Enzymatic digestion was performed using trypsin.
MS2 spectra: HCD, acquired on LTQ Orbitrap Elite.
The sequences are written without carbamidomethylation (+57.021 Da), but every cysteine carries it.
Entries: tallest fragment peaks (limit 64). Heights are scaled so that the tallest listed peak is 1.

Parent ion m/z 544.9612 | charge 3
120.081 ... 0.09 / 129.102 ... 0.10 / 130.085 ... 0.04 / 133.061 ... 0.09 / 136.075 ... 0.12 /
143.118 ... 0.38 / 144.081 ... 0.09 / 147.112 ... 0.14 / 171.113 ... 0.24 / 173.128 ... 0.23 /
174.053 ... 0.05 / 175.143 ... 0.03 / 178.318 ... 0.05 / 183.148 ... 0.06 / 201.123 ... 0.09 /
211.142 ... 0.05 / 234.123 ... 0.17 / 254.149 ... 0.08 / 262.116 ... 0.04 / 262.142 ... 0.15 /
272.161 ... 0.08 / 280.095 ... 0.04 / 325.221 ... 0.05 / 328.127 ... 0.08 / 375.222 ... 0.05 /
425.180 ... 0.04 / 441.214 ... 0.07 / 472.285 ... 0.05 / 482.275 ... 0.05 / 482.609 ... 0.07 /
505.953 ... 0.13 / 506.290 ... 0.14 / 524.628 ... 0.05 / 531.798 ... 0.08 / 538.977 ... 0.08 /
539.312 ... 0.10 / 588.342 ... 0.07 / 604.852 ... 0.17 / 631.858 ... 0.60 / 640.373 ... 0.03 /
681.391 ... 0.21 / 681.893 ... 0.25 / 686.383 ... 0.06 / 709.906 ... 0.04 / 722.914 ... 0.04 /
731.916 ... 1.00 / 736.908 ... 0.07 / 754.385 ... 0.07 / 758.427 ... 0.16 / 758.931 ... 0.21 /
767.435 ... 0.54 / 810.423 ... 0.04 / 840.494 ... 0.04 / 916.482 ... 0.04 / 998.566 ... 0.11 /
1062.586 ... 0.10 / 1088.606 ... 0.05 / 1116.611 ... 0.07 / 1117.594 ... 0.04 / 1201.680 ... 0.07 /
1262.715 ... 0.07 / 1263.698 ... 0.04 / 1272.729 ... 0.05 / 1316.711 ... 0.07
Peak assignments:
* 147.112 = y1 +K
* 640.373 = y6
* 840.494 = y8 +SL
* 998.566 = y10 +SA
* 604.852 = y12^2 +PL
* 686.383 = y13^2 +Y
* 262.116 = b2 +NF
* 425.180 = b3 +Y
* 129.102 = y1-H2O
* 130.085 = y1-NH3
* 234.123 = a2
* 120.081 = imm F
* 136.075 = imm Y
Possible peptides:
#1 NFYPLSASLAHALTK | 90%
Chemical formula: C76H117N19O21 | Monoisotopic mass: 1631.8671 Da | Precursor error: -3.3 ppm | Explained intensity: 15% | Backbone bonds with an ion: 6 of 14 | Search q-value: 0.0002